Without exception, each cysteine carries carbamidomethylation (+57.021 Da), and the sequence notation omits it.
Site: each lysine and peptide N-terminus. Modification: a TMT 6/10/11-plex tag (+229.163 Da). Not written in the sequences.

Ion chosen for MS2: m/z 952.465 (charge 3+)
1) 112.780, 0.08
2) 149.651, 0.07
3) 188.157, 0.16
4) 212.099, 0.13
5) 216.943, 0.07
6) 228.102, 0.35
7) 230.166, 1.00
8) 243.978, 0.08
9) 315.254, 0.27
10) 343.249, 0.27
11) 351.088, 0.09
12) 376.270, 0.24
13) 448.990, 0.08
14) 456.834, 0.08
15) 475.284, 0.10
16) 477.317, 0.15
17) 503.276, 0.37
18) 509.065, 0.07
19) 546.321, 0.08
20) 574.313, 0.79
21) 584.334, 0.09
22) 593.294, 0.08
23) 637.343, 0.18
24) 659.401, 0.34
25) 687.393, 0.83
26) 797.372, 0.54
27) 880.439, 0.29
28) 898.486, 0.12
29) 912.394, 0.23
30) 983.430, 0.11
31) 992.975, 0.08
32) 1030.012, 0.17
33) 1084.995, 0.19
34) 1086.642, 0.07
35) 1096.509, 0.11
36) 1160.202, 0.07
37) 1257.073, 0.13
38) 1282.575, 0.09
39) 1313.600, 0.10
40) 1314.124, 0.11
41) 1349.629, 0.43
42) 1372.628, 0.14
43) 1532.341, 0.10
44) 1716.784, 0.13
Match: LCAIPNLRENYGELADCCTK (confident, 99%)
Elemental formula: C115[13C]8H201N31[15N]2O38S3
Calculated monoisotopic mass: 2854.4182 Da
Bonds covered: 14 of 19
Source protein: Albumin (Alb, P07724)
Species: Mus musculus
Order taken from the database: P5-N6, L7-R8, E9-Y11, G12-E13
Labelled peaks:
212.099 PN internal
230.166 tag ion
315.254 a1
343.249 b1
376.270 y1
475.284 a2
477.317 y2
503.276 b2
546.321 a3
574.313 b3
584.334 b8^2
637.343 y3
659.401 a4
687.393 b4
797.372 y4
880.439 b13^2
898.486 b6
912.394 y5
983.430 y6
1030.012 b16^2
1084.995 y16^2
1096.509 y7
1257.073 y19^2
1282.575 y9

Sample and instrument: The sample was prepared from Mus musculus. Recorded for this sample: run type: fraction series; material: striatum; mixed conditions: vehicle + L-dopa and sitagliptin + L-dopa; fraction: fraction 05. The digestion used trypsin. The mass spectrometer used was Orbitrap Exploris 240, with HCD as the fragmentation method.